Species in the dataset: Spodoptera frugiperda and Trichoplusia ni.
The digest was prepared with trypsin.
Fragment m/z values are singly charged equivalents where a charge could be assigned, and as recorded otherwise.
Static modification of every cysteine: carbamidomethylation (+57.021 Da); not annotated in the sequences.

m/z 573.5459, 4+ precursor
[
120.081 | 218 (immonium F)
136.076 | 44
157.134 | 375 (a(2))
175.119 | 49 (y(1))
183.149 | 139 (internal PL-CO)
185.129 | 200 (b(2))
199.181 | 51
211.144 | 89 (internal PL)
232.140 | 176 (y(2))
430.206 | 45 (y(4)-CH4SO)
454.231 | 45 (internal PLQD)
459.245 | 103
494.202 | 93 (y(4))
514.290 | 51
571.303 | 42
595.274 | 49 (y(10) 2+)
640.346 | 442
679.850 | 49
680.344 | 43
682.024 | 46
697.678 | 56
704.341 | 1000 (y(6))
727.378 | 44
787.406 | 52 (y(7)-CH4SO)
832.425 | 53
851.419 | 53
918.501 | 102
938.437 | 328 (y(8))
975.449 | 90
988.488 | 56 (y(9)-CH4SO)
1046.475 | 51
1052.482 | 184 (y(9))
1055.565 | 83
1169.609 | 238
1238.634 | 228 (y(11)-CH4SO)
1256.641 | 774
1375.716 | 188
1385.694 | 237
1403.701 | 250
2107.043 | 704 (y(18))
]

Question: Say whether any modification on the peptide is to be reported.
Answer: Yes. Modification entry: oxidation on M17.

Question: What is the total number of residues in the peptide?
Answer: It contains 20 residues.

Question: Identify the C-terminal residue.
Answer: R, arginine.

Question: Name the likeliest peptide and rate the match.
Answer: LAPLQDHITLHNSFPLM(ox)DGR
Match confidence: confident, 99%
Competing matches: -

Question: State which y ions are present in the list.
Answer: y1, y2, y4, y6, y8, y9, y10 and y18.

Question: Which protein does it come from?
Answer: Coiled-coil and C2 domain-containing protein 1-like isoform X1 (LOC113508184, A0A7E5X3I3, Trichoplusia ni), residues 807 to 826.

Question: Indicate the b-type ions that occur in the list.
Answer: b2.